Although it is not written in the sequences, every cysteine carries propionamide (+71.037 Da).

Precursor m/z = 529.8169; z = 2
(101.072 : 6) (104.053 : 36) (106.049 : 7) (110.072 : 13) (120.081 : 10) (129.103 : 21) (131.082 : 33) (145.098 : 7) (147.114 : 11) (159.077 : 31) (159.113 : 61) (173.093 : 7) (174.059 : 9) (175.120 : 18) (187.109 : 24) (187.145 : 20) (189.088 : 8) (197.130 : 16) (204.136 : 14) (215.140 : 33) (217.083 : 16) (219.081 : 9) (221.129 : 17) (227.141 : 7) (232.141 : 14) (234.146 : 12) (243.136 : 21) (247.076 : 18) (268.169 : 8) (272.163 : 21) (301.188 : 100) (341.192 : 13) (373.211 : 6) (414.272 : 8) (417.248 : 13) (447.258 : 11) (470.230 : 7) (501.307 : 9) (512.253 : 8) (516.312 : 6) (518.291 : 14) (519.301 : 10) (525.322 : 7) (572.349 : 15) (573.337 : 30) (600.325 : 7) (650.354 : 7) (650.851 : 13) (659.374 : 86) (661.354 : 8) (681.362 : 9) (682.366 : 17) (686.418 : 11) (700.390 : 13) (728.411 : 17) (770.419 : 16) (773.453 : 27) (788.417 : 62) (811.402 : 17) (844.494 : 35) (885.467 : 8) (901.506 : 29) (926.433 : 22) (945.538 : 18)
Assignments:
147.114 → y1
417.248 → y4
516.312 → y5
573.337 → y6
686.418 → y7
773.453 → y8
844.494 → y9
945.538 → y10
215.140 → b2
373.211 → b4
129.103 → y1-H2O
197.130 → b2-H2O
268.169 → b3-H2O
187.145 → a2
101.072 → imm Q
Potential peptides:
1. ITASLGVAQAK	0.99
Error: +5.7 ppm
Intensity explained: 22%
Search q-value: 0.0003
Order taken from the database: A8-A10
Probable co-eluting peptide: SALESASLPGK (2+), giving b2 159.077, y2 204.136, b3 272.163, y3 301.188, y4 414.272, y5 501.307, y7 659.374, y8 788.417, y9 901.506

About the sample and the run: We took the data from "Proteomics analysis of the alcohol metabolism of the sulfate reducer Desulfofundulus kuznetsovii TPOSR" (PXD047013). The sample was prepared from Desulfofundulus sp. TPOSR. The sample: strain: TPOSR (DSM 110707); genome: GCF_011393055.1; material: cells; treatment: lactate (20 mM) as electron donor; time: mid-exponential phase. Digested with trypsin. Fragmentation by HCD; spectra measured on Orbitrap Exploris 480.